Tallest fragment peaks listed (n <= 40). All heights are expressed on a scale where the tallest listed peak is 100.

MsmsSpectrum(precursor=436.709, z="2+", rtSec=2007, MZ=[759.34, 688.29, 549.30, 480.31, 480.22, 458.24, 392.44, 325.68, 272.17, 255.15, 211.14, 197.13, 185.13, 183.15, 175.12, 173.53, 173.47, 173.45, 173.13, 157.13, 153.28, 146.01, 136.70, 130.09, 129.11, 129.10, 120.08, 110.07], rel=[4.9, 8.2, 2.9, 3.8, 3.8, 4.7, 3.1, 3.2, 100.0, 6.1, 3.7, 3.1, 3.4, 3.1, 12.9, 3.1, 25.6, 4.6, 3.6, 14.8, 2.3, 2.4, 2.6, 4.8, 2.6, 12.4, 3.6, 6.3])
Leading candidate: IADDADPR
How sure: confident
Mods: none
Calculated monoisotopic mass: 871.4036 Da
Matched intensity: 61%
Protein: Zinc finger CCCH-type antiviral protein 1 (ZC3HAV1, Q7Z2W4)
Residues: 478-485
Organism: Homo sapiens
Interpreted peaks: y1 at 175.12, y2 at 272.17, y4 at 458.24, y6 at 688.29, y7 at 759.34, b2 at 185.13, y2-NH3 at 255.15, a2 at 157.13

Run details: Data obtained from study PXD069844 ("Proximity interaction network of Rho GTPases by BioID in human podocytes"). Origin (species): Homo sapiens. Conditions of this sample: material: immortalized podocytes, streptavidin pulldown. The sample was digested using trypsin. The instrument used was Orbitrap Fusion.